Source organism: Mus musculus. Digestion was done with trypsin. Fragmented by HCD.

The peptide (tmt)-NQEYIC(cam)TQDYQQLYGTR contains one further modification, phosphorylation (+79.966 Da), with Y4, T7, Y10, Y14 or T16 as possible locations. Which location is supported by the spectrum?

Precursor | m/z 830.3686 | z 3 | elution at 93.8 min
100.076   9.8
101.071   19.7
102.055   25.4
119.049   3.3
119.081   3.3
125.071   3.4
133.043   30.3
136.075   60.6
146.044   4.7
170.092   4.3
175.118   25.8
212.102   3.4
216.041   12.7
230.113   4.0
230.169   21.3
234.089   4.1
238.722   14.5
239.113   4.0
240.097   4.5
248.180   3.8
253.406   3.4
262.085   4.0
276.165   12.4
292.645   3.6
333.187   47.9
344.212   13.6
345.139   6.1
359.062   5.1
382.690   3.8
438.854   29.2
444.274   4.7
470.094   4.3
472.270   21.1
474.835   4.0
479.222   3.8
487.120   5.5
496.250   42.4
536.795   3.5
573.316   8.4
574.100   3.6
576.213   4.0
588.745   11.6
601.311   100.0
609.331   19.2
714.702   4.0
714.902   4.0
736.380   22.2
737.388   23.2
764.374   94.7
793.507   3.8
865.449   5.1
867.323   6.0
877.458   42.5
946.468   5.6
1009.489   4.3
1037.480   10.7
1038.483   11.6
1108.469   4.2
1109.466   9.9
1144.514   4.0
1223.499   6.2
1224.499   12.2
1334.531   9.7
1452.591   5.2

So it is Y10: (tmt)-NQEYIC(cam)TQDY(ph)QQLYGTR. When tested against y8 at 1108.469 and y9 at 1223.499, the placement at Y10 holds and the placement at T7 does not. Y10 accounts for y4 at 496.250, y5 at 609.331 and y6 at 737.388, which Y14 cannot do. Supporting ion data: b4 at 764.374, b5 at 877.458 and b6 at 1037.480. Fit: Y10, not Y4.

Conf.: 99%
Identified fragments:
101.071 → immonium Q
102.055 → immonium E
133.043 → immonium C(cam)
136.075 → immonium Y
175.118 → y1
212.102 → internal TQ-18
216.041 → immonium Y(ph)
230.113 → internal TQ
230.169 → cleaved tag
234.089 → internal C(cam)T-28
262.085 → internal C(cam)T
276.165 → y2
333.187 → y3
344.212 → b1
345.139 → internal TQD
359.062 → internal DY(ph)
444.274 → a2
472.270 → b2
479.222 → y4-17
487.120 → internal QDY(ph)
496.250 → y4
573.316 → a3
601.311 → b3
609.331 → y5
736.380 → a4
737.388 → y6
764.374 → b4
865.449 → y7
877.458 → b5
1009.489 → a6
1037.480 → b6
1038.483 → b6 iso1
1108.469 → y8
1223.499 → y9
1334.531 → y10-17